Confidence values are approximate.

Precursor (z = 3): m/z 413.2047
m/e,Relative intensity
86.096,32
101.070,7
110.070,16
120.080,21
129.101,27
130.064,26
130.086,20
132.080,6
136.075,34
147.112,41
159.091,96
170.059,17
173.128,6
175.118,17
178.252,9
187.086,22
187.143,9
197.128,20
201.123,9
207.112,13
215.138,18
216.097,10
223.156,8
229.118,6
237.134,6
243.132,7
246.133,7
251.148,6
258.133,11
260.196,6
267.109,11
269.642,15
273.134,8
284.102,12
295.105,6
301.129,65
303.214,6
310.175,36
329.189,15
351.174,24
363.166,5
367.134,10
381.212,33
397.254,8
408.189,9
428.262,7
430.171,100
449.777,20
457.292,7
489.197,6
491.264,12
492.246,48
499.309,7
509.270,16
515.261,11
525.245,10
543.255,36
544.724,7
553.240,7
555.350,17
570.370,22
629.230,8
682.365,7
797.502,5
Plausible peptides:
1. YHEIWQAYK (99%)
Modified residues: none
Molecular formula: C60H80N14O15
Calculated monoisotopic mass: 1236.5928 Da
Intensity explained: 59%
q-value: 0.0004
Observed mass: 1236.592 Da
Order not fixed by the main ion series: Y1-H2
Peak labels: 86.096 = imm(L/I); 101.070 = imm(Q); 110.070 = imm(H); 129.101 = y1-H2O; 130.086 = y1-NH3; 136.075 = imm(Y); 147.112 = y1; 159.091 = imm(W); 215.138 = internal-EI-CO; 243.132 = internal-EI; 267.109 = internal-HE; 273.134 = a2; 301.129 = b2; 310.175 = y2; 363.166 = internal-QAY; 381.212 = y3; 430.171 = b3; 492.246 = y4-NH3; 509.270 = y4; 515.261 = a4; 525.245 = b4-H2O; 543.255 = b4

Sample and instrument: Conditions of this sample: organism: Saccharomyces cerevisiae. The peptides come from proteins digested with trypsin. Method used for fragmentation: HCD.